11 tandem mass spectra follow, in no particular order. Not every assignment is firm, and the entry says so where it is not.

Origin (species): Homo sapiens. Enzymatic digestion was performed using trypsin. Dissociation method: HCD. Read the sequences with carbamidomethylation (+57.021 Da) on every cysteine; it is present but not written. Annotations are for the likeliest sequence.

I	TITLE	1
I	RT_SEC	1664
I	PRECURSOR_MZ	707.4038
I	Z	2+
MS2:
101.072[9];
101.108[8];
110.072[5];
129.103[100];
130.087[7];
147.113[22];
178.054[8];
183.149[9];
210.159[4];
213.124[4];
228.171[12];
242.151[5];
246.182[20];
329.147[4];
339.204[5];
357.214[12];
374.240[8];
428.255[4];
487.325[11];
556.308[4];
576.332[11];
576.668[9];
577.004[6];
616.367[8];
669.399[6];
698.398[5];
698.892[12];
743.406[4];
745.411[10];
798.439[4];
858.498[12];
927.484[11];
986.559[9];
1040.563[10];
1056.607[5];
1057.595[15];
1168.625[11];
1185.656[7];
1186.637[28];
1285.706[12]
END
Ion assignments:
imm(Q) 101.072
a(1) 101.108
y(1)-H2O 129.103
y(1)-NH3 130.087
y(1) 147.113
b(2)-H2O 210.159
b(2) 228.171
internal QL 242.151
y(2) 246.182
internal EAQ 329.147
b(3)-H2O 339.204
b(3) 357.214
y(3) 374.240
b(4) 428.255
y(4) 487.325
b(5) 556.308
y(5) 616.367
b(6) 669.399
prec-H2O(2+) 698.398
prec-NH3(2+) 698.892
y(6) 745.411
b(7) 798.439
y(7) 858.498
b(8) 927.484
y(8) 986.559
b(9) 1040.563
y(9) 1057.595
b(10) 1168.625
y(10) 1186.637
y(11) 1285.706
Peptide call: KVEAQLQ(deam)ELQVK (0.99)
Elemental formula: C62H108N16O21
Theoretical neutral mass: 1412.7875 Da
Share of listed intensity explained: 85%
Species: Homo sapiens

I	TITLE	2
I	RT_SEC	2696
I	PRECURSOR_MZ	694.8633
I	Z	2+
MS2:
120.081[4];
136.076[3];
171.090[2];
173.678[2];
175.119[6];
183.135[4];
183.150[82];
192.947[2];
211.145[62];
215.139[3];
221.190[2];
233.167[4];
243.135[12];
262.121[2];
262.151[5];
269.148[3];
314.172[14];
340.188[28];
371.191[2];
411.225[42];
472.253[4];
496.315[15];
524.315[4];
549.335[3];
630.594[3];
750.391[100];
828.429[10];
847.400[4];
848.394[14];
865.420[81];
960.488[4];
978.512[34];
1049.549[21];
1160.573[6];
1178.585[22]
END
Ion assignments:
imm(F) 120.081
y(1) 175.119
a(2) 183.150
b(2) 211.145
internal LE-CO 215.139
internal LE 243.135
internal FN 262.121
y(2) 262.151
internal LEA 314.172
b(3) 340.188
b(4) 411.225
y(4)-NH3 472.253
a(5) 496.315
b(5) 524.315
y(7) 750.391
y(8)-H2O 847.400
y(8)-NH3 848.394
y(8) 865.420
y(9)-H2O 960.488
y(9) 978.512
y(10) 1049.549
y(11)-H2O 1160.573
y(11) 1178.585
Peptide call: PLEALN(deam)GGFNLSR (0.99)
Elemental formula: C61H97N17O20
Theoretical neutral mass: 1387.7096 Da
Share of listed intensity explained: 93%
Species: Homo sapiens

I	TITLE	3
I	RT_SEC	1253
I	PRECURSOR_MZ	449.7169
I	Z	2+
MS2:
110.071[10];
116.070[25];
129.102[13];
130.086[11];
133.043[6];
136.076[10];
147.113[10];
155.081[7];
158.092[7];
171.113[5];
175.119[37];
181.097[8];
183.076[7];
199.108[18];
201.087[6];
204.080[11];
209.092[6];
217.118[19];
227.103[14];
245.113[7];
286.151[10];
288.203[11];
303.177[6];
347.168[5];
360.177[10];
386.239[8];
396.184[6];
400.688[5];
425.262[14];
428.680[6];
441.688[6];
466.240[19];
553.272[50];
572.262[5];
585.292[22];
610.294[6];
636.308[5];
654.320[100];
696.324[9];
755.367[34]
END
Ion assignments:
a(1) 116.070
imm(Y) 136.076
y(1)-NH3 158.092
y(1) 175.119
a(2) 217.118
b(2)-H2O 227.103
b(2) 245.113
y(2)-NH3 286.151
y(2) 303.177
y(3) 466.240
y(4) 553.272
y(5)-H2O 636.308
y(5) 654.320
y(6) 755.367
Peptide call: (ac)-TTTSYQR (0.99)
Elemental formula: C37H59N11O15
Theoretical neutral mass: 897.4192 Da
Share of listed intensity explained: 60%
Species: Homo sapiens

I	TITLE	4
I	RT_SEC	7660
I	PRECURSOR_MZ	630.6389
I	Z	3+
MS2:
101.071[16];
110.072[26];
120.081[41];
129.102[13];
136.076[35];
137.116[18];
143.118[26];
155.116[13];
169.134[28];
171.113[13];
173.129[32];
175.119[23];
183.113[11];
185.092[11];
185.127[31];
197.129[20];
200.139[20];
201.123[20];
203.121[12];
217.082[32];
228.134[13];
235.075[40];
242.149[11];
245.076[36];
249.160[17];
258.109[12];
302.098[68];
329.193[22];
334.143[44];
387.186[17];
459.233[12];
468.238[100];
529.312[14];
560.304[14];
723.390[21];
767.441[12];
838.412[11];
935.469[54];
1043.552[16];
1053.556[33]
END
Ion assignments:
imm(Q) 101.071
imm(H) 110.072
internal GI-CO 143.118
internal PV-CO 169.134
internal GI 171.113
internal SL-CO 173.129
y(1) 175.119
internal SL-H2O 183.113
internal SP 185.092
internal PV 197.129
internal SL 201.123
a(2) 217.082
internal IQ 242.149
b(2) 245.076
internal QE 258.109
b(3) 302.098
y(3) 329.193
y(9)-H2O(2+) 459.233
y(9)(2+) 468.238
y(5) 529.312
y(7) 723.390
y(8) 838.412
y(9) 935.469
Peptide call: DEGIQESPVPN(deam)GHSLPGR (0.90)
Elemental formula: C79H124N24O30
Theoretical neutral mass: 1888.8915 Da
Share of listed intensity explained: 61%
Species: Homo sapiens

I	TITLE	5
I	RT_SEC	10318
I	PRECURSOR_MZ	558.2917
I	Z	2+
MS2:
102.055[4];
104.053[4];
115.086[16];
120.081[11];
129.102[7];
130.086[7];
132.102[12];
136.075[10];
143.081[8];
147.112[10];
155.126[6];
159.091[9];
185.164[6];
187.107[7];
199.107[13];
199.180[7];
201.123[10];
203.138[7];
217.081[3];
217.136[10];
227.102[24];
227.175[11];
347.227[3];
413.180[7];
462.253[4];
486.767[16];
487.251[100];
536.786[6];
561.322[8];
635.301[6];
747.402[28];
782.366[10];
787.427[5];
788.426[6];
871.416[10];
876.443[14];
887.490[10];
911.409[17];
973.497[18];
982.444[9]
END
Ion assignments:
imm(E) 102.055
a(1) 115.086
y(1)-H2O 129.102
y(1)-NH3 130.086
b(1) 143.081
y(1) 147.112
imm(W) 159.091
internal PE-CO 199.107
internal TV 201.123
internal DT 217.081
internal PE 227.102
y(3) 347.227
internal PEW 413.180
y(4) 462.253
y(8)(2+) 487.251
y(5) 561.322
y(6) 747.402
y(7) 876.443
y(8) 973.497
Peptide call: (carb)-VPEWVDTVK (0.99)
Elemental formula: C51H78N12O16
Theoretical neutral mass: 1114.5659 Da
Share of listed intensity explained: 61%
Species: Homo sapiens

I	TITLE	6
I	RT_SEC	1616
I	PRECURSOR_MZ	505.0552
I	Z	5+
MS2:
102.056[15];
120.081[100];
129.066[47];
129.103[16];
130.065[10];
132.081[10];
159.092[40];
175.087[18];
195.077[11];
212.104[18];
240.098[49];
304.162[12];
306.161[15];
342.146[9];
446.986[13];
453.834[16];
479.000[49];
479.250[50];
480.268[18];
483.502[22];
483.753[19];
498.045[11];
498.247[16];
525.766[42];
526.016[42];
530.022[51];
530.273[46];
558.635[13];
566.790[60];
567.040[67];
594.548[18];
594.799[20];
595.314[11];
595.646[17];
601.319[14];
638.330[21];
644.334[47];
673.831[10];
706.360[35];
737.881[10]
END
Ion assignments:
a(1) 102.056
imm(F) 120.081
imm(W) 159.092
b(2)-H2O 240.098
y(2) 304.162
y(7)(2+) 480.268
y(13)(3+) 558.635
y(14)(3+) 601.319
y(15)(3+) 644.334
y(10)(2+) 673.831
y(16)(3+) 706.360
y(11)(2+) 737.881
Peptide call: EQFWEQAKKEEELRKEEER (0.90)
Elemental formula: C109H169N31O38
Theoretical neutral mass: 2520.2245 Da
Share of listed intensity explained: 33%
Species: Homo sapiens

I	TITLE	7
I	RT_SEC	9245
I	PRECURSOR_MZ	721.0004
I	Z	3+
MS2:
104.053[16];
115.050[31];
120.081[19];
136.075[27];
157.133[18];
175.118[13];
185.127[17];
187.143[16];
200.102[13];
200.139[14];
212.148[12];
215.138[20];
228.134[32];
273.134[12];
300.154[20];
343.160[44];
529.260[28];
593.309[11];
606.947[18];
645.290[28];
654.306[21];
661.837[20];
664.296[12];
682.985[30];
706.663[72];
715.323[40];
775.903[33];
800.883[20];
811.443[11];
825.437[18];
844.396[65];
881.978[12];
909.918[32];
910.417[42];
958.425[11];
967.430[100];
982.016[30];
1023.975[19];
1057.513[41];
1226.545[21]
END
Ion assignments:
imm(M) 104.053
b(1) 115.050
imm(Y) 136.075
internal LA-CO 157.133
y(1) 175.118
internal LA 185.127
a(2) 200.139
b(2) 228.134
b(3) 343.160
y(9)(2+) 529.260
y(10)(2+) 593.309
y(15)(3+) 606.947
y(16)(3+) 645.290
y(11)(2+) 661.837
y(17)(3+) 682.985
prec-NH3(3+) 715.323
y(13)(2+) 800.883
y(14)(2+) 844.396
y(15)(2+) 909.918
y(15)(2+)+i 910.417
b(16)(2+) 958.425
y(16)(2+) 967.430
y(17)(2+) 1023.975
y(9) 1057.513
Peptide call: (carb)-ALDMSYDHKPEDEVELAR (0.99)
Elemental formula: C91H141N25O34S
Theoretical neutral mass: 2159.9793 Da
Share of listed intensity explained: 68%
Species: Homo sapiens

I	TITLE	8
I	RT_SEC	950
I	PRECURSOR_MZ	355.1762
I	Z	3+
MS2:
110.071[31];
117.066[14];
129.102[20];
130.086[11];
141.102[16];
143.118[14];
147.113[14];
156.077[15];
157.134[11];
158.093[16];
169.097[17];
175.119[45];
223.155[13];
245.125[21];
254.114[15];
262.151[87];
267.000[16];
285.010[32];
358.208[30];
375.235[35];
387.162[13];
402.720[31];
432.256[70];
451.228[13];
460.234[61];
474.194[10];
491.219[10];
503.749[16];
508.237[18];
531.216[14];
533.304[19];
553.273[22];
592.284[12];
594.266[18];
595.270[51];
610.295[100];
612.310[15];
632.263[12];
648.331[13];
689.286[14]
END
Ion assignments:
a(2) 117.066
y(1)-NH3 158.093
y(1) 175.119
y(2)-NH3 245.125
y(2) 262.151
y(3)-NH3 358.208
y(3) 375.235
internal DRN(deam) 387.162
y(7)(2+) 402.720
y(4) 432.256
y(8)-H2O(2+) 451.228
y(8)(2+) 460.234
internal SDRN(deam) 474.194
y(9)(2+) 503.749
b(5) 531.216
y(5) 533.304
b(6) 632.263
y(6) 648.331
b(7) 689.286
Peptide call: GSDRN(deam)TGLSR (0.99)
Elemental formula: C40H70N16O18
Theoretical neutral mass: 1062.5054 Da
Share of listed intensity explained: 53%
Species: Homo sapiens

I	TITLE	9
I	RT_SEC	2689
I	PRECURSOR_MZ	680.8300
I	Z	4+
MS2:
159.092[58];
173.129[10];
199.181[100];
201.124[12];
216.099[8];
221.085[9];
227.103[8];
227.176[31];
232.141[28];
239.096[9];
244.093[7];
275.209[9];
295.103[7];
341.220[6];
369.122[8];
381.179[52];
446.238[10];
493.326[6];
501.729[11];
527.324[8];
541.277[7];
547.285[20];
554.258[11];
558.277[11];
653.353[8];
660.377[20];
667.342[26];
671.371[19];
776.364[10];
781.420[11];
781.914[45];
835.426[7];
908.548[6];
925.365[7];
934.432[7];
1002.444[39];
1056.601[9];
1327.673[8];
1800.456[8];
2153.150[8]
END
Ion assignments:
internal SL-CO 173.129
a(2) 199.181
internal SL 201.124
internal EN-CO 216.099
internal EP 227.103
b(2) 227.176
y(2) 232.141
internal EN 244.093
internal EPPG 381.179
y(4) 446.238
y(9)(2+) 501.729
y(5) 547.285
y(10)(2+) 558.277
b(6)-H2O 653.353
y(9) 1002.444
Peptide call: LLDSLEPPGEPGPSTN(deam)IPENDTVDGR (0.80); alternatively LLDSLEPPGEPGPSTNIPENDTVDGR isolated at M+1 (0.10)
Species: Homo sapiens

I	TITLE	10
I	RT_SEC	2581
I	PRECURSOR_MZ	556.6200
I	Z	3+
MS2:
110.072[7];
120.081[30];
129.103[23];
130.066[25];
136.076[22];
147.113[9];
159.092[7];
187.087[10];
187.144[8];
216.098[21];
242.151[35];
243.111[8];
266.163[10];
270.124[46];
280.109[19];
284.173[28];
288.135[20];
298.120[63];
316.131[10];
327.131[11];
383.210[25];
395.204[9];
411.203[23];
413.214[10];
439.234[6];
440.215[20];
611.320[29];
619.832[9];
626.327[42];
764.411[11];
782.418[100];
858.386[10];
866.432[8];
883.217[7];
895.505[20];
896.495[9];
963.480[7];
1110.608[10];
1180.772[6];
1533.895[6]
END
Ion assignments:
imm(H) 110.072
y(1)-H2O 129.103
y(1) 147.113
imm(W) 159.092
internal NT 216.098
internal IQ 242.151
internal QN 243.111
y(2)-H2O 266.163
y(2) 284.173
a(2) 288.135
b(2)-H2O 298.120
b(2) 316.131
y(3)-H2O 395.204
b(3)-H2O 411.203
y(3) 413.214
y(11)-NH3(2+) 611.320
y(11)(2+) 619.832
y(5) 626.327
y(7)-H2O 764.411
y(7) 782.418
y(8) 895.505
Peptide call: EWIQNTLGVNVEHK isolated at M+1 (0.65); alternatively EWIQ(deam)NTLGVNVEHK (0.15); alternatively EWIQN(deam)TLGVNVEHK (0.10)
Species: Homo sapiens

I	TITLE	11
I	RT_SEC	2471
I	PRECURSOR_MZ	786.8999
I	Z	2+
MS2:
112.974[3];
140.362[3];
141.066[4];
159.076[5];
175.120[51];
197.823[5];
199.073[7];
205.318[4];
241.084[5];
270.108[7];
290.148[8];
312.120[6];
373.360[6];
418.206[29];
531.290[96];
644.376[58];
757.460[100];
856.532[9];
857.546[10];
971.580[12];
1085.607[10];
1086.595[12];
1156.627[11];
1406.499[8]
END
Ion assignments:
b(2)-H2O 141.066
b(2) 159.076
y(1) 175.120
b(3)-H2O 270.108
y(2) 290.148
y(3) 418.206
y(4) 531.290
y(5) 644.376
y(6) 757.460
y(7) 856.532
y(9) 1085.607
y(10) 1156.627
Peptide call: ASQ(deam)EADNVLILQDR (0.98)
Elemental formula: C65H109N19O26
Theoretical neutral mass: 1571.7791 Da
Share of listed intensity explained: 83%
Species: Homo sapiens